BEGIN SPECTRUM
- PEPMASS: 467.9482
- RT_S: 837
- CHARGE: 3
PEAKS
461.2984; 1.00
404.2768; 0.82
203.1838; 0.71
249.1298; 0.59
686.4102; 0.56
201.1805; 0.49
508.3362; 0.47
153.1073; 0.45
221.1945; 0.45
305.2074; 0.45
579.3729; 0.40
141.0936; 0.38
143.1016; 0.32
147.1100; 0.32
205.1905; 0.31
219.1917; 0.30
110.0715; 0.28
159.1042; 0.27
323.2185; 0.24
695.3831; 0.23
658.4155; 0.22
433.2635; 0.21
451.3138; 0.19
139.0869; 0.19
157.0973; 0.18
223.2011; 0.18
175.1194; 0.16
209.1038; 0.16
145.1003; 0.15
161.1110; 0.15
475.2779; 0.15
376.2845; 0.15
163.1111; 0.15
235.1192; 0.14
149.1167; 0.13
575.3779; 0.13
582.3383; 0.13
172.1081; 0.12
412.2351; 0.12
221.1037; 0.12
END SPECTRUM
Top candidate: (itraq8)-VGPQHAGK(itraq8) [99%]
Molecular formula: C48[13C]14H104N18[15N]2O16
Theoretical neutral mass: 1400.8350 Da
Cleavages seen: 6 of 7
Measured neutral mass: 1400.823 Da
Stretches of unproven order: P3-Q4
Annotated peaks:
110.0715 → imm H
305.2074 → whole tag
376.2845 → a1
404.2768 → b1
412.2351 → b5^2+
451.3138 → y1
461.2984 → b2
508.3362 → y2
579.3729 → y3
658.4155 → a4
686.4102 → b4

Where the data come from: Taxonomy: Sus scrofa domesticus. The peptides result from digestion with trypsin. The spectra come from Orbitrap Fusion, and fragmentation was by HCD.